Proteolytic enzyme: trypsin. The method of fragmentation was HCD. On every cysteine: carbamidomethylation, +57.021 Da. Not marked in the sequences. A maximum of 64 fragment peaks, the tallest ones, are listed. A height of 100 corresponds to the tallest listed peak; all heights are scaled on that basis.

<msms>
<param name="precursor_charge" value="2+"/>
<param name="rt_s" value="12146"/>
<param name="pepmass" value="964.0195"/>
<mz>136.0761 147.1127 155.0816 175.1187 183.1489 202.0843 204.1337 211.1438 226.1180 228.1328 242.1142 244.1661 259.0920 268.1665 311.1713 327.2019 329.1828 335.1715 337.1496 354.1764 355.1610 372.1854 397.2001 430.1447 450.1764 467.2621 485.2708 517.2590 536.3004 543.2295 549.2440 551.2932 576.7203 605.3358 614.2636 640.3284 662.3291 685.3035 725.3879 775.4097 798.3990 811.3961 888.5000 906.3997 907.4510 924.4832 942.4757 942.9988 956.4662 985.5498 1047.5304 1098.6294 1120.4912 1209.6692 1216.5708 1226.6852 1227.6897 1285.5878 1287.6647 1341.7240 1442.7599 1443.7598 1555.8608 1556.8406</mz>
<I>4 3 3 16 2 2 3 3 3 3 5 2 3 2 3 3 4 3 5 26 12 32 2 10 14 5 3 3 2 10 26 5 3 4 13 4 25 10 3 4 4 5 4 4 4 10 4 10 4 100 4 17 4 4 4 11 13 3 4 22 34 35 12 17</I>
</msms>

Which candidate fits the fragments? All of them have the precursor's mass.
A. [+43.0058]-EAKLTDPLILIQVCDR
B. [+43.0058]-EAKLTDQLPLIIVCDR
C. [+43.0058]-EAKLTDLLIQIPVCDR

Answer: B
How many b and y ions match? 10 for A, 15 for B and 9 for C.

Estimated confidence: secure
Ions assigned:
mz,ion
175.1187,y(1)+
183.1489,internal LP-CO
211.1438,internal LP
354.1764,b(3)-H2O+
355.1610,b(3)-NH3+
372.1854,b(3)+
450.1764,y(3)+
467.2621,b(4)-H2O+
485.2708,b(4)+
549.2440,y(4)+
605.3358,y(10)-NH3++
662.3291,y(5)+
775.4097,y(6)+
811.3961,b(7)-H2O+
888.5000,y(7)+
924.4832,b(8)-H2O+
942.4757,b(8)+
985.5498,y(8)+
1098.6294,y(9)+
1209.6692,y(10)-NH3+
1226.6852,y(10)+
1227.6897,y(10)+ isotope
1341.7240,y(11)+
1442.7599,y(12)+
1443.7598,y(12)+ isotope
1555.8608,y(13)+